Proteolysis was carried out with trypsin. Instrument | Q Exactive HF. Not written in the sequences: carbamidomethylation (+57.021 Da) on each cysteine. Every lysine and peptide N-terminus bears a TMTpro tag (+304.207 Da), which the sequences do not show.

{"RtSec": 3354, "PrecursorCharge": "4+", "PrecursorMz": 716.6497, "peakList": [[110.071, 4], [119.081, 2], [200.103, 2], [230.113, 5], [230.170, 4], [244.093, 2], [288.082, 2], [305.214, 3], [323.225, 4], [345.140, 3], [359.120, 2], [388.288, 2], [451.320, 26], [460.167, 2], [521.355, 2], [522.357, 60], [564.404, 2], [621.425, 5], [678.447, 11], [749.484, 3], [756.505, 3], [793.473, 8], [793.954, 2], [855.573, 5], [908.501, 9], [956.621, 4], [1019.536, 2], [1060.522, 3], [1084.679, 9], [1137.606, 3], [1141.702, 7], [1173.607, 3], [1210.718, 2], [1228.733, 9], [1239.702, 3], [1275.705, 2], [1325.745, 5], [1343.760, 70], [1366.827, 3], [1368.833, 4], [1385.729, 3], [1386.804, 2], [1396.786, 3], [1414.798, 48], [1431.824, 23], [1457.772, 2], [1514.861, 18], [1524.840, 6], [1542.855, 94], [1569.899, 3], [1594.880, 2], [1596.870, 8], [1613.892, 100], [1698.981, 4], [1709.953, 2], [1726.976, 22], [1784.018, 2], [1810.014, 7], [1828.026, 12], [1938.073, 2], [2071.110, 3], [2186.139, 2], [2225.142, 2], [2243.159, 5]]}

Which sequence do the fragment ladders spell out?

The 4+ precursor ion, m/z 716.6497, has neutral mass 2862.570 Da.

y ladder, starting at 19.018 for water plus a proton, read from the C-terminus:
y1 451.320: +432.302 = K(+304.21)
y2 522.357: +71.037 = A
y3 621.425: +99.068 = V
y4 678.447: +57.022 = G
y5 793.473: +115.026 = D
y6 908.501: +115.028 = D
y8 1137.606: +229.105 = a gap, perhaps Q + T
Spacing between the final y ion and MH+: 1725.97 = residues left unassigned

b ions read from the N-terminal end; the starting point is a proton (1.007):
b(n) 756.505: +755.498 = residues left unassigned
b(n) 855.573: +99.068 = V
b(n) 956.621: +101.048 = T
b(n) 1084.679: +128.058 = Q
b(n) 1141.702: +57.023 = G
b(n) 1228.733: +87.031 = S
b(n) 1343.760: +115.027 = D
b(n) 1414.798: +71.038 = A
b(n) 1542.855: +128.057 = Q
b(n) 1613.892: +71.037 = A
b(n) 1726.976: +113.084 = L/I
b(n) 1828.026: +101.050 = T
b(n) 2071.110: +243.084 = a gap, perhaps D + Q, or E + N, or G + W
b(n) 2186.139: +115.029 = D
b(n) 2243.159: +57.020 = G
From the last b ion up to MH+ less water: 602.41 = residues left unassigned

b 1828.026 plus y 908.501 differs from the neutral mass plus two protons by 128.06 = Q

The steps fix <gap 755.498>VTQGSDAQALTQDDGVAK, where a mass stands for residues that they leave open. L = Leu or Ile.

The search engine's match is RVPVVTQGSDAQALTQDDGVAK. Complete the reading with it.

The gap of 755.498 is (+304.21)-RVPV, calculated 755.498.
Peptide mass: 2862.570 Da (calculated).

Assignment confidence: 0.99
Peaks accounted for:
- 451.320: y1
- 522.357: y2
- 621.425: y3
- 678.447: y4
- 793.473: y5
- 908.501: y6
- 1137.606: y8
- 756.505: b4
- 855.573: b5
- 956.621: b6
- 1084.679: b7
- 1141.702: b8
- 1228.733: b9
- 1343.760: b10
- 1414.798: b11
- 1542.855: b12
- 1613.892: b13
- 1726.976: b14
- 1828.026: b15
- 2071.110: b17
- 2186.139: b18
- 2243.159: b19
- 1019.536: y7-NH3
- 1210.718: b9-H2O
- 1325.745: b10-H2O
- 1396.786: b11-H2O
- 1524.840: b12-H2O
- 1596.870: b13-NH3
- 1709.953: b14-NH3
- 1810.014: b15-H2O
- 1938.073: b16-H2O
- 2225.142: b19-H2O
- 1386.804: a11
- 1514.861: a12
- 1698.981: a14
- 200.103: AQ internal
- 230.113: TQ internal
- 244.093: QD internal
- 288.082: DDG internal
- 345.140: TQD internal
- 359.120: QDD internal
- 460.167: TQDD internal
- 305.214: whole tag